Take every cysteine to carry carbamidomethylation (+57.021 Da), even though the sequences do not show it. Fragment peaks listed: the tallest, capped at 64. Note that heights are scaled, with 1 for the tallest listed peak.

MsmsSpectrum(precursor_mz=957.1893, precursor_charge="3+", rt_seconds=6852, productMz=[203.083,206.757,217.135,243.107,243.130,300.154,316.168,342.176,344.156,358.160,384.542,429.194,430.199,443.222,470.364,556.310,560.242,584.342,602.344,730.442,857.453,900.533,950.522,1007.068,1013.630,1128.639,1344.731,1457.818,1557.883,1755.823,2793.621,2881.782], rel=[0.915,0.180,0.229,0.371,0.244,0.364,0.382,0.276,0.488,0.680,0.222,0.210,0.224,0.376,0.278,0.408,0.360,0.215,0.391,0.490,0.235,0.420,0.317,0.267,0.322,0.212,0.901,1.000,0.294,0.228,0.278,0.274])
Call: AMLEDIAILTGGQVISEDLGIKLENVK
Confidence in the match: 90%
Alternatives: none
Modified residues: none | Molecular formula: C126H217N31O42S | Monoisotopic mass: 2868.5518 Da | Bond coverage: 10 of 26 | Source protein: Chaperonin GroEL (groEL, A0A0K2G9S5) | Position in protein: 286-312 | Order not fixed by the main ion series: A1-M2, E4-D5, I6-I8, T10-V14, S16-D18, L19-I21, L23-K27
Peak annotations: 203.083: b2 | 243.107: GGQ internal | 300.154: DIA internal | 316.168: b3 | 342.176: GGQV internal | 344.156: TGGQ internal | 358.160: LED internal | 429.194: EDIA internal | 560.242: b5 | 584.342: y5-H2O | 602.344: y5 | 730.442: y6 | 857.453: b8 | 950.522: y18++ | 1007.068: y19++ | 1013.630: y9 | 1344.731: y12 | 1457.818: y13

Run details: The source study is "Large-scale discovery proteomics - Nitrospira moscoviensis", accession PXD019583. organism=Nitrospira moscoviensis. Sample details: run type: fraction series; strain: M-1; genome: NZ_CP011801.1; material: cells; medium: NOB mineral salts medium with nitrite; setting: membrane bioreactor, steady state; extract: soluble protein fraction, high pH reversed-phase fractionated; fraction: high pH fraction 6. Proteolysis was carried out with trypsin. Measurements were performed with Q Exactive as the instrument.